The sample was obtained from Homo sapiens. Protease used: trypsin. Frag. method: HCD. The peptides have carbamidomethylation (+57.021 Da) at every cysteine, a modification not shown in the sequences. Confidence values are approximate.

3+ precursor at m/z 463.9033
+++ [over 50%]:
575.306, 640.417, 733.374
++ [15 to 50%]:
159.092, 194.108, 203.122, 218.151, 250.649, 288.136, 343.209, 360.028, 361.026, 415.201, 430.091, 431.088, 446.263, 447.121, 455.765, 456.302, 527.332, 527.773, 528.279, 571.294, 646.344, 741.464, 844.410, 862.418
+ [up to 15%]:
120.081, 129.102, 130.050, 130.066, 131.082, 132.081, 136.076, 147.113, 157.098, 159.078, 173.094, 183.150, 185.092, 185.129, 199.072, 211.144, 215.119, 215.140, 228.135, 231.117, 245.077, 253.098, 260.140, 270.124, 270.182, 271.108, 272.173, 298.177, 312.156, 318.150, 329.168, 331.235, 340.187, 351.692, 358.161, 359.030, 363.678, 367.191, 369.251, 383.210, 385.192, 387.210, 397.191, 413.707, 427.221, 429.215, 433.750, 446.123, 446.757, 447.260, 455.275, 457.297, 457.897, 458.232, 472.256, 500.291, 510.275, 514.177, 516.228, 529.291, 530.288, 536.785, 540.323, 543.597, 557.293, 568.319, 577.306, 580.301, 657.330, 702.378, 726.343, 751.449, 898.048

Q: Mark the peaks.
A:
147.113 → y1
218.151 → y2
331.235 → y3
446.263 → y4
575.306 → y5
646.344 → y6
733.374 → y7
367.191 → y7 2+
862.418 → y8
536.785 → y10 2+
580.301 → y11 2+
231.117 → b2
318.150 → b3
415.201 → b4
657.330 → b6
129.102 → y1-H2O
215.119 → y4-NH3 2+
557.293 → y5-H2O
844.410 → y8-H2O
527.773 → y10-H2O 2+
571.294 → y11-H2O 2+
397.191 → b4-H2O
510.275 → b5-H2O
203.122 → a2
387.210 → a4
457.897 → prec-H2O 3+
458.232 → prec-NH3 3+
298.177 → SPI internal
340.187 → PIE internal
358.161 → EDL internal
427.221 → SPIE internal

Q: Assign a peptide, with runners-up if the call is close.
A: MVSPIESAEDLAK, very high, 99%

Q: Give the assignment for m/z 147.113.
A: Ion y1 is the peak at m/z 147.113: the last residue (K), charge 1+.

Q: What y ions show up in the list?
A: y1, y2, y3, y4, y5, y6, y7, y8, y10 and y11.

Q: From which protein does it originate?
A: Glutamate receptor 3 (GRIA3, P42263), residues 661 to 673 (shared; other genes: 2).

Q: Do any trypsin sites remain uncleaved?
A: No, none.